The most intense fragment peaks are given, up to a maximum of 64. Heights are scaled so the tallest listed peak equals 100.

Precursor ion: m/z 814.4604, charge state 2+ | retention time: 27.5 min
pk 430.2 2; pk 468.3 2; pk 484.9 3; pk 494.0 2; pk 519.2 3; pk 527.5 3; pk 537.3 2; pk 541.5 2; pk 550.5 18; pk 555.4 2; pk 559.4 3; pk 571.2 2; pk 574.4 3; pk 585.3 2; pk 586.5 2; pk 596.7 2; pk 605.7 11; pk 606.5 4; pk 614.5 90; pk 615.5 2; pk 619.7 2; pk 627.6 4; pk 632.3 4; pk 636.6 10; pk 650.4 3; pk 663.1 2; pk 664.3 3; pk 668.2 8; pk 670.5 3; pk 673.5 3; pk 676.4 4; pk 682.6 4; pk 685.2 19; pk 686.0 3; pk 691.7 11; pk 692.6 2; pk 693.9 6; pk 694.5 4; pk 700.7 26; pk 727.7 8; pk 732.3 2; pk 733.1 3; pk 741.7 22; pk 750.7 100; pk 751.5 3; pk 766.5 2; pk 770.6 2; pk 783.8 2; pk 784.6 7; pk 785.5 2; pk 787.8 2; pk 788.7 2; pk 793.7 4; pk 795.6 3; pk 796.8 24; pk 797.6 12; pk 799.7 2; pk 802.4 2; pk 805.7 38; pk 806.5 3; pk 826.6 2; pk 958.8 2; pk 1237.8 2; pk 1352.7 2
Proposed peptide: VEGDLRREVSLNIK
P(correct): 99%
Runners-up: none close
PTMs: none
Elemental formula: C69H122N22O23
Precursor mass error: +0.6 ppm
Bonds covered: 8 of 13
Source protein: Small ribosomal subunit protein uS13 (rpsM, P20282)
Species: Bacillus subtilis
Neutral mass: 1626.906 Da
Order not shown by the fragments: V1-E2, G3-D4, L5-R6, S10-N12
Peak labels:
pk 430.2 2 unassigned; pk 468.3 2 unassigned; pk 484.9 3 unassigned; pk 494.0 2 unassigned; pk 519.2 3 unassigned; pk 527.5 3 unassigned; pk 537.3 2 unassigned; pk 541.5 2 unassigned; pk 550.5 18 unassigned; pk 555.4 2 unassigned; pk 559.4 3 unassigned; pk 571.2 2 unassigned; pk 574.4 3 y5+; pk 585.3 2 unassigned; pk 586.5 2 unassigned; pk 596.7 2 unassigned; pk 605.7 11 y10-H2O++; pk 606.5 4 unassigned; pk 614.5 90 y10++; pk 615.5 2 unassigned; pk 619.7 2 unassigned; pk 627.6 4 unassigned; pk 632.3 4 unassigned; pk 636.6 10 unassigned; pk 650.4 3 unassigned; pk 663.1 2 unassigned; pk 664.3 3 unassigned; pk 668.2 8 unassigned; pk 670.5 3 b6+; pk 673.5 3 y6+; pk 676.4 4 unassigned; pk 682.6 4 unassigned; pk 685.2 19 b12++; pk 686.0 3 unassigned; pk 691.7 11 y12-H2O++; pk 692.6 2 unassigned; pk 693.9 6 unassigned; pk 694.5 4 unassigned; pk 700.7 26 y12++; pk 727.7 8 unassigned; pk 732.3 2 unassigned; pk 733.1 3 unassigned; pk 741.7 22 b13++; pk 750.7 100 unassigned; pk 751.5 3 unassigned; pk 766.5 2 unassigned; pk 770.6 2 unassigned; pk 783.8 2 unassigned; pk 784.6 7 unassigned; pk 785.5 2 unassigned; pk 787.8 2 unassigned; pk 788.7 2 unassigned; pk 793.7 4 unassigned; pk 795.6 3 unassigned; pk 796.8 24 unassigned; pk 797.6 12 unassigned; pk 799.7 2 unassigned; pk 802.4 2 unassigned; pk 805.7 38 parent-H2O++; pk 806.5 3 unassigned; pk 826.6 2 b7+; pk 958.8 2 unassigned; pk 1237.8 2 unassigned; pk 1352.7 2 unassigned

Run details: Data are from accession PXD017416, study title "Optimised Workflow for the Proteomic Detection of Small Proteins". Sample source (organism): Bacillus subtilis subsp. subtilis str. 168. Protease: trypsin. The fragments were produced by CID. Fragment m/z values are accurate only to about 0.5.